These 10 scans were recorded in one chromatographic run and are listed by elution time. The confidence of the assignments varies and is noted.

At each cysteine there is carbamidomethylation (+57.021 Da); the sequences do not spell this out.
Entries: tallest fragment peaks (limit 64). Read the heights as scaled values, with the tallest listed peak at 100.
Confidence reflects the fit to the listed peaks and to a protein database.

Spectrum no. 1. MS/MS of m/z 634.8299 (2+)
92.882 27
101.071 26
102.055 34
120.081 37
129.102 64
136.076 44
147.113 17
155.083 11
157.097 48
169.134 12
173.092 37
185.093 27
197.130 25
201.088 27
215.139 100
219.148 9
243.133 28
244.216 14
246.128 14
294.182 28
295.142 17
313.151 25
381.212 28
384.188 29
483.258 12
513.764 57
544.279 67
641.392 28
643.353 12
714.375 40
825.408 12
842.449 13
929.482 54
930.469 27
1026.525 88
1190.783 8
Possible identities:
#1 IEPSQAVYSFK (confidence 99%)
Peaks accounted for:
a2	215.139
y9	1026.525
y4	544.279
y1-18	129.102
y9^2+	513.764
y8	929.482
int(PS-28)	157.097
immonium Y	136.076
y6	714.375
immonium F	120.081
immonium E	102.055
int(PSQA)	384.188
b2	243.133
y2	294.182
y3	381.212
int(PS)	185.093
immonium Q	101.071
int(PSQ)	313.151
int(PSQ-18)	295.142
y1	147.113
y7	842.449
y5	643.353
y7-17	825.408
int(PSQAV)	483.258

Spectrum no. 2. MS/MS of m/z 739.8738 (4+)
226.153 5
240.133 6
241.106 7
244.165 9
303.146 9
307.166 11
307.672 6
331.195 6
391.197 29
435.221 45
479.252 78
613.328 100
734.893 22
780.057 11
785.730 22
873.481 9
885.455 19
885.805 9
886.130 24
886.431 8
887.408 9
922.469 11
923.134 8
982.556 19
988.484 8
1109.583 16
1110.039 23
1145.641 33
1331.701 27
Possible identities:
#1 SSQSLVHSNGNTYLHWYLQKPGQSPK (confidence 90%)
Peaks accounted for:
y6	613.328
y10	1145.641
y11	1331.701
y20^3+	785.730
y12^2+	734.893
y9	982.556
y23^3+	885.455
y6^2+	307.166
y2	244.165
y3	331.195
y2-18	226.153

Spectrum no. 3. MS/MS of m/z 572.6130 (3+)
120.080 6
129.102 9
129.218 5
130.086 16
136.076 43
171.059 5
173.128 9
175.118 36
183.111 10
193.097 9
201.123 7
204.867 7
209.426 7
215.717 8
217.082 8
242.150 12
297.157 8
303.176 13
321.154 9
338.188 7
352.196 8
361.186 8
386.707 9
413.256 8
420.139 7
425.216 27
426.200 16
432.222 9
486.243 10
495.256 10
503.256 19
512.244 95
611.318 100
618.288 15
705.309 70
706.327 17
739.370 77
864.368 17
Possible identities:
#1 VGSEAEGYALQVSSYR (confidence 90%)
Peaks accounted for:
y5	611.318
y4	512.244
y6	739.370
immonium Y	136.076
y1	175.118
y3	425.216
b9	864.368
b5-18	426.200
int(LQ)	242.150
a2	129.102
y2-17	321.154
y6-18^2+	361.186
int(SE)	217.082
y5-18^2+	297.157

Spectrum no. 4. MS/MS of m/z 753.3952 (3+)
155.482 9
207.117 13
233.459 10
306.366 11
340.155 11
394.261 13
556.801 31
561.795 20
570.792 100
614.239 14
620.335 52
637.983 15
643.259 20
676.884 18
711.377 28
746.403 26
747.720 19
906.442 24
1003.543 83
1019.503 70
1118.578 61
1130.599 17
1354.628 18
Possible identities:
#1 ARGSIFNLGSHVLSLEQGNMK (confidence 90%)
Peaks accounted for:
b11^2+	570.792
b10	1003.543
y9	1019.503
y10	1118.578
b12^2+	620.335
b14-18^2+	711.377
b7	746.403
y8	906.442
b11-18^2+	561.795
parent-17^3+	747.720
b13^2+	676.884

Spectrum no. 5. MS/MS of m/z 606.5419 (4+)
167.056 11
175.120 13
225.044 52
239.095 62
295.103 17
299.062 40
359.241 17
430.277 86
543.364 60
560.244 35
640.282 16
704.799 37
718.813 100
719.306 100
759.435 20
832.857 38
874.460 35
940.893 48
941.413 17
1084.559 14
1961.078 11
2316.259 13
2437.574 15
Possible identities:
#1 GDRGDRAEFDTSEIDSEIAALR (confidence 90%)
Peaks accounted for:
b13^2+	718.813
y4	430.277
y5	543.364
b17^2+	940.893
b15^2+	832.857
b10^2+	560.244
y8	874.460
y7	759.435
y3	359.241
b6-17	640.282
y1	175.120

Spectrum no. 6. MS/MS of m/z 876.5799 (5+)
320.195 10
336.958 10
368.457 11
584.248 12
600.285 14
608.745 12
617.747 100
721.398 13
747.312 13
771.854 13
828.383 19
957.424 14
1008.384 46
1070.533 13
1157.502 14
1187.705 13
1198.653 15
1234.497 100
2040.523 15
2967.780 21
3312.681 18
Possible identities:
#1 KCDPVEVELEDQVVTATQSNICNEDDGVPETCYMYDR (confidence 60%)
Peaks accounted for:
y9^2+	617.747
y9	1234.497
y7	1008.384
b7	828.383
b5	600.285
b8	957.424
b9	1070.533
y5	747.312
y9-18^2+	608.745
y4	584.248

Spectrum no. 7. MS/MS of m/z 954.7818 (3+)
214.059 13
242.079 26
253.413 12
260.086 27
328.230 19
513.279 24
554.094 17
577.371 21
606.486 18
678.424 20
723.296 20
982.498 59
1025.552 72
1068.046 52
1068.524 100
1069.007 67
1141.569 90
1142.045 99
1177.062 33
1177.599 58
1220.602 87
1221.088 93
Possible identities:
#1 DGSYSAFGDQNGEREGNTWLTAFVLK (confidence 90%)
Peaks accounted for:
y20^2+	1141.569
y22^2+	1220.602
y19^2+	1068.046
y21^2+	1177.062
b3	260.086
b3-18	242.079
y5	577.371
y6	678.424

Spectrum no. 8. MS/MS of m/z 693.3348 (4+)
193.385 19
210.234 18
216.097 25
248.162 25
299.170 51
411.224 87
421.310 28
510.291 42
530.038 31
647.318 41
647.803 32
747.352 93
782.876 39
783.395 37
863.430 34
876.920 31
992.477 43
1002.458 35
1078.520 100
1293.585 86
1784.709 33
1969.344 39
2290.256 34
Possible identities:
#1 NALFCLETAWASISQSQESHVYTK (confidence 90%)
Peaks accounted for:
y9	1078.520
y13^2+	747.352
y3	411.224
y11	1293.585
b3	299.170
y4	510.291
y11^2+	647.318
y14^2+	782.876
b9-18	1002.458
y7	863.430
int(SQ)	216.097
y2	248.162

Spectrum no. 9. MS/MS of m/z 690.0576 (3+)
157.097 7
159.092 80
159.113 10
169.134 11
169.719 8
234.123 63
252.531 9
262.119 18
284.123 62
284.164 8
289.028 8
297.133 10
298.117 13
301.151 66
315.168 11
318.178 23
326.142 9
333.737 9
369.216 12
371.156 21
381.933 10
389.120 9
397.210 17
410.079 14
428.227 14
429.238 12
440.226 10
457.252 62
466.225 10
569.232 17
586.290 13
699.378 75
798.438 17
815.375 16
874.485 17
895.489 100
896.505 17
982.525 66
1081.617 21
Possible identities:
#1 QFLLGPAFLVSPVLEPNAR (confidence 90%)
Peaks accounted for:
y8	895.489
y6	699.378
y9	982.525
y4	457.252
y10	1081.617
y7	798.438
b8	874.485
y5	586.290
y4-17	440.226

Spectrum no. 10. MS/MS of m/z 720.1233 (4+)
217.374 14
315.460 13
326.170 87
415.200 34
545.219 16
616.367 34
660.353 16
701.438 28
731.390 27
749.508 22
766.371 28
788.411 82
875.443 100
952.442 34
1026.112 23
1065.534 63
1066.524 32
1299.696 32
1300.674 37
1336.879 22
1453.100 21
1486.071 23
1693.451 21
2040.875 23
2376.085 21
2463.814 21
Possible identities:
#1 KYFPETWIWDLVPLDVSGDGELAVK (confidence 90%)
Peaks accounted for:
y9	875.443
int(PLD)	326.170
y8	788.411
b8	1065.534
y6	616.367
b6	766.371
y7	731.390

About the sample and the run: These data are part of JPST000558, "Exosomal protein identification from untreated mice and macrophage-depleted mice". The analysed material came from Mus musculus. The sample: material: plasma-derived exosomes; treatment: untreated. The proteins were cleaved with trypsin. Spectra were acquired on Q Exactive.